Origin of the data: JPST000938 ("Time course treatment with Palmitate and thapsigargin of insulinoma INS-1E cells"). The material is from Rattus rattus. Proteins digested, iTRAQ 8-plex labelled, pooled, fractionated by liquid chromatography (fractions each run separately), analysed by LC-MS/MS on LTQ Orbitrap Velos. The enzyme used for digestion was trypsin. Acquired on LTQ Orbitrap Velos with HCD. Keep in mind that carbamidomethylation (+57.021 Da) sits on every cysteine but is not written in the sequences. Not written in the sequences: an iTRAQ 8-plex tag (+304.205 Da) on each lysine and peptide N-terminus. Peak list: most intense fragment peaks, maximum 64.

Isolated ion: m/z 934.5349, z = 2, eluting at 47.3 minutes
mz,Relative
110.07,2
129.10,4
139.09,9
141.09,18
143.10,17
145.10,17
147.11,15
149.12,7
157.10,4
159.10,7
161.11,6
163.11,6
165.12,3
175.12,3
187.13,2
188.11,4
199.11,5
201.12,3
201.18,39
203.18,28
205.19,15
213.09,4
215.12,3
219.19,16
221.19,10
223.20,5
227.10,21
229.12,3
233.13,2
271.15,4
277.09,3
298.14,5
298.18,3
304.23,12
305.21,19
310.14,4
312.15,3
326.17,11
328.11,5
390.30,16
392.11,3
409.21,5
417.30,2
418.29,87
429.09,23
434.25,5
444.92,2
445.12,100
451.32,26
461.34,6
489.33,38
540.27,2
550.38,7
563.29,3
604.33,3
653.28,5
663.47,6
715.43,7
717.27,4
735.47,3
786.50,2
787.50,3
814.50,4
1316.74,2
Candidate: LAPEVM[Oxidation]EDLVK
Match confidence: near certain, 99%
Not ruled out: n/a
Monoisotopic mass: 1867.0586 Da
Error: -1.8 ppm
Explained intensity: 34%
Bond coverage: 7 of 10
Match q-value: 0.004
Protein: Visinin-like protein 1 (Vsnl1, P62762)
Protein positions: 8-18
Residues whose order the peaks leave open: P3-E4, M6-D8
Fragment ions: 418.29 is b1, 489.33 is b2, 451.32 is y1, 305.21 is whole tag, 390.30 is a1, 326.17 is PEV internal, 550.38 is y2, 715.43 is b4, 663.47 is y3, 461.34 is a2, 298.14 is APE internal, 814.50 is b5, 717.27 is PEVM[Oxidation]ED internal, 392.11 is M[Oxidation]ED internal, 786.50 is a5